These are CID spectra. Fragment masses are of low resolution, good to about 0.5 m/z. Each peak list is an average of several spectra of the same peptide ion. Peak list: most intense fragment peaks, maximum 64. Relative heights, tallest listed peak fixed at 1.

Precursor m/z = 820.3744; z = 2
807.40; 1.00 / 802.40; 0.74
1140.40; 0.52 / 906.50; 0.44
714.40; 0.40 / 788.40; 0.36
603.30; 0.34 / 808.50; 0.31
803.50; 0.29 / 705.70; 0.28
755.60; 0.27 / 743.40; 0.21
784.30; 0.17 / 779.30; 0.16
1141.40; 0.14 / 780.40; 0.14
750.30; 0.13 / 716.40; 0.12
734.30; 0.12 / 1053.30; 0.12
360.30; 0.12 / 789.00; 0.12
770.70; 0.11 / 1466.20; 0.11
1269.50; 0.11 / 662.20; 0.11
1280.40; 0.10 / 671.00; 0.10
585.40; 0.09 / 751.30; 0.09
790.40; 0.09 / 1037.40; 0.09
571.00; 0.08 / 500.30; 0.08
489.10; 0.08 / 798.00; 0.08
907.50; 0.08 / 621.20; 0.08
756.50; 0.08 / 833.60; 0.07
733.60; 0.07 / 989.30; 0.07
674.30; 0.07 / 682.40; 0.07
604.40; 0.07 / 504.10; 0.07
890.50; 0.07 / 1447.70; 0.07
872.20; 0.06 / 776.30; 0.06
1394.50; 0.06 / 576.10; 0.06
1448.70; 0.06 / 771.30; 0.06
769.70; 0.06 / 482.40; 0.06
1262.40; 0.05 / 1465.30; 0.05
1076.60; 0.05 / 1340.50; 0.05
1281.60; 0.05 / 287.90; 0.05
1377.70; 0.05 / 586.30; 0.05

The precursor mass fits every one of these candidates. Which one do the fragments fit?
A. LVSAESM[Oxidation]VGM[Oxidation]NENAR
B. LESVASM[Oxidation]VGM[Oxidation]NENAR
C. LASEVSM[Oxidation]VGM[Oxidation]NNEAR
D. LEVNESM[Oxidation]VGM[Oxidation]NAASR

LVSAESM[Oxidation]VGM[Oxidation]NENAR, option A. Matched b and y ions by option: 21 for A, 17 for B, 15 for C and 2 for D.

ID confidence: confident
Assigned peaks: 360.30 (y3), 482.40 (b5-18), 489.10 (y4), 500.30 (b5), 571.00 (y10^2), 585.40 (y5-18), 603.30 (y5), 604.40 (y5+i), 671.00 (y12^2), 714.40 (y13^2), 716.40 (b7-18), 734.30 (b7), 750.30 (y6), 790.40 (y7-17), 807.40 (y7), 808.50 (y7+i), 833.60 (b8), 890.50 (b9), 906.50 (y8), 907.50 (y8+i), 1037.40 (b10), 1053.30 (y9), 1140.40 (y10), 1141.40 (y10+i), 1262.40 (b12-18), 1269.50 (y11), 1280.40 (b12), 1281.60 (b12+i), 1340.50 (y12), 1377.70 (b13-17), 1394.50 (b13), 1447.70 (b14-18)